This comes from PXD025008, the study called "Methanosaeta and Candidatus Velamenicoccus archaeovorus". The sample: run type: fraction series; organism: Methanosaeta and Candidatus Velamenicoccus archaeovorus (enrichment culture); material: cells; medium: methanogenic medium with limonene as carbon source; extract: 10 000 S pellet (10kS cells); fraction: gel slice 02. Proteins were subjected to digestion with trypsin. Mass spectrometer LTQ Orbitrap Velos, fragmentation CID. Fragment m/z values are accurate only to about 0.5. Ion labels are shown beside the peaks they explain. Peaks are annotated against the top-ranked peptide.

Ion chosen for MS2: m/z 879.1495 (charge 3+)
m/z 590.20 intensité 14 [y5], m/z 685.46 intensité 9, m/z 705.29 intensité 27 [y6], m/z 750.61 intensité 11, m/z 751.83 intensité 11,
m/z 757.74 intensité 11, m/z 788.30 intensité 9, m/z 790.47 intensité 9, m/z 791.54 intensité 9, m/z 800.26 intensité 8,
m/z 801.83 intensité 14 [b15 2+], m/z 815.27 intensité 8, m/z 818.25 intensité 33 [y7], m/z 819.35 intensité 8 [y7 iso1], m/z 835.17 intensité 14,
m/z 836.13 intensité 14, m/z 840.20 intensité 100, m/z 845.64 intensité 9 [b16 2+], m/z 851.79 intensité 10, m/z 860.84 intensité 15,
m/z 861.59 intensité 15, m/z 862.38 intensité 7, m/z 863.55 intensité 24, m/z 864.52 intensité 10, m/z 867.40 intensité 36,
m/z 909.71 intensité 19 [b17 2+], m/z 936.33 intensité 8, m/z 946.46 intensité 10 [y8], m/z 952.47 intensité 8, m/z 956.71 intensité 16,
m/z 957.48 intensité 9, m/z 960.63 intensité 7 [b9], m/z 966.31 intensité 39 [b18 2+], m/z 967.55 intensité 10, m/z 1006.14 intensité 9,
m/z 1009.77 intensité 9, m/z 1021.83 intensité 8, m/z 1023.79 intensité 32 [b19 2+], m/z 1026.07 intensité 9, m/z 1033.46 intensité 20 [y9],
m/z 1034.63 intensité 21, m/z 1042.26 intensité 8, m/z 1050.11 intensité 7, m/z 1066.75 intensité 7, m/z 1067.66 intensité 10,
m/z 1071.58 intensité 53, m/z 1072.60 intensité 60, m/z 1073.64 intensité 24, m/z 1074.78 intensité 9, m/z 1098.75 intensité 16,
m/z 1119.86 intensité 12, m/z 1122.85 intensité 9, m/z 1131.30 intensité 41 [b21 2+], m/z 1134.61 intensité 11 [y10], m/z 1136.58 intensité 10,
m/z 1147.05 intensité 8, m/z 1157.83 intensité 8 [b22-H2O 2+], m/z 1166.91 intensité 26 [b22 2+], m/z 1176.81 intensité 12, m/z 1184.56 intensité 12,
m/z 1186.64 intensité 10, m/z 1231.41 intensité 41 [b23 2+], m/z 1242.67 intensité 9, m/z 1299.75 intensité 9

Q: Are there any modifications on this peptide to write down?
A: No modification to report.

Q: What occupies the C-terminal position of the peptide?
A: Arginine [R].

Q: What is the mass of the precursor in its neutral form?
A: (m/z − 1.00728) × 3 = 2634.427 Da.

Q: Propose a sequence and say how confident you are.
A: AILKNPPILILDEATSQLDSQAER
Chance of being right: 0.99

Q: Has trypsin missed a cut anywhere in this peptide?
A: 1 left uncut: after K4.

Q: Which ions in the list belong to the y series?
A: y5, y6, y7, y8, y9 and y10.

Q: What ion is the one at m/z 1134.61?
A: It is y10 at m/z 1134.61: the last 10 residues (TSQLDSQAER), charge 1+.